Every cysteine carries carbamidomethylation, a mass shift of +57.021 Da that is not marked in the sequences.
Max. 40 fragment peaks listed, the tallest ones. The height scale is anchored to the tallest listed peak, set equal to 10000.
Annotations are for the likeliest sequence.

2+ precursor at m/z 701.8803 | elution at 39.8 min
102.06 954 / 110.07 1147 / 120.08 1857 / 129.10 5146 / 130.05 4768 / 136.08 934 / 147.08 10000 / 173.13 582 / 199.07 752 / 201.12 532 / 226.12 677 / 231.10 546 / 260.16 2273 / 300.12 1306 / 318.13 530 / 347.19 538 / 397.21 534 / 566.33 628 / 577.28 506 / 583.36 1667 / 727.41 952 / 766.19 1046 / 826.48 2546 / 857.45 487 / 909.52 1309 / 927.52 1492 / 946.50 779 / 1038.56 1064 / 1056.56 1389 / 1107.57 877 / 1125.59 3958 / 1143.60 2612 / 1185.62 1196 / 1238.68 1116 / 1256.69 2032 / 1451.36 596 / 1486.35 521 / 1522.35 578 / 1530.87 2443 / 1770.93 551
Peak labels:
mz,ion
102.06,E immonium
130.05,y1-NH3
147.08,y1
173.13,int(VT-CO)
201.12,int(VT)
231.10,int(TE)
260.16,y2
300.12,int(TES-H2O)
318.13,int(TES)
347.19,y3
566.33,b5-NH3
577.28,y5
583.36,b5
727.41,b7
826.48,b8
909.52,b9-H2O
927.52,b9
1038.56,b10-H2O
1056.56,b10
1125.59,b11-H2O
1143.60,b11
1238.68,b12-H2O
1256.69,b12
Top candidate: KVNQIGSVTESLQ
P(correct): 75%
Next best: KVNQIGSVTESIQ, probability 20%
The I/L forms fit the peaks equally well.
Measured neutral mass: 1401.746 Da

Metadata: Species: Mus musculus. Experimental condition: extract: 80% acetonitrile supernatant, HLB solid phase extraction, reduced and alkylated peptides. Peptides analyzed as is, no protease digest. The measurements were made on Q Exactive.